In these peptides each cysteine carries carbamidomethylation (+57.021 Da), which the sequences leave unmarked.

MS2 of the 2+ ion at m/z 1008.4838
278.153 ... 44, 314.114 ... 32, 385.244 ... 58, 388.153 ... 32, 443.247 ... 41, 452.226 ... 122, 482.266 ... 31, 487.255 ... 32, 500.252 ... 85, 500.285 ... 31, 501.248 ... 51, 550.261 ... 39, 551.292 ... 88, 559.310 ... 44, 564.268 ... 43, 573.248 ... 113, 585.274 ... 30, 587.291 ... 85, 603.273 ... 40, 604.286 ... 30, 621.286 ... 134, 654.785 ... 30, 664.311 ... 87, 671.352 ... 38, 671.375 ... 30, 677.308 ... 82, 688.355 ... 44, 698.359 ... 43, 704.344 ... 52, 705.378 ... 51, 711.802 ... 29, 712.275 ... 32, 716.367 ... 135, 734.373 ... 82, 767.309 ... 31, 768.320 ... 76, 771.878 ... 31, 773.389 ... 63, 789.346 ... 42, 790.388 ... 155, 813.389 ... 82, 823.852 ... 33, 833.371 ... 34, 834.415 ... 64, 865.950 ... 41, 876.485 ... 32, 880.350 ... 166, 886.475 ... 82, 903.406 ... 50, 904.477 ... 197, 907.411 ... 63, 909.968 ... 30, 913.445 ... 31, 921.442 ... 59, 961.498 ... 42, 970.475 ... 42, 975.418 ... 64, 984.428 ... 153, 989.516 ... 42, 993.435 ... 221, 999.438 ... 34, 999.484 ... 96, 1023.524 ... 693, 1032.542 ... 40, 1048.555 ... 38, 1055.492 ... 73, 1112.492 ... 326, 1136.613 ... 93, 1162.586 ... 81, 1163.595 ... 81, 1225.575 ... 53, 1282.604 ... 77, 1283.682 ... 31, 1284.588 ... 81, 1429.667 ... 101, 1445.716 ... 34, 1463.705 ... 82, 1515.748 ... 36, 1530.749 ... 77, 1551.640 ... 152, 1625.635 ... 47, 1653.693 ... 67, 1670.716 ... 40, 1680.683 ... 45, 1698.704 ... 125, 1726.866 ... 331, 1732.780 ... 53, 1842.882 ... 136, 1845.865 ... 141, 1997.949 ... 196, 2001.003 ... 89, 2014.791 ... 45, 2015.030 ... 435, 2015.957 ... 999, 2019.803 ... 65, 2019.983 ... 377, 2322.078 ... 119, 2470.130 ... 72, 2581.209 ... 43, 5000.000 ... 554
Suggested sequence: GIITDSFGIGADFDSEIMK
Probability: 99%
Molecular formula: C89H138N20O31S
Calculated monoisotopic mass: 2014.9558 Da
Mass error: -1.3 ppm
Share of listed intensity explained: 28%
Observed mass: 2014.953 Da
Order taken from the database: G1-I2, D5-S6, D12-I17, M18-K19
Peak identities:
* 2015.957 = precursor
* 1112.492 = y10
* 904.477 = b9
* 984.428 = y8
* 1845.865 = y17
* 716.367 = b7-H2O
* 1429.667 = y13
* 999.484 = precursor-H2O++
* 734.373 = b7
* 886.475 = b9-H2O
* 1282.604 = y12
* 773.389 = b8-H2O
* 385.244 = b4
* 1225.575 = y11
* 1732.780 = y16
* 278.153 = y2
* 961.498 = b10
* 1032.542 = b11
* 876.485 = a9
* 482.266 = b5-H2O
* 604.286 = y11-H2O++

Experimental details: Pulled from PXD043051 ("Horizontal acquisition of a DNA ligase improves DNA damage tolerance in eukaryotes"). The biological source of the sample is Adineta vaga. The sample: material: whole animal soluble protein extract. The digest was prepared with trypsin. MS/MS acquired on timsTOF Pro.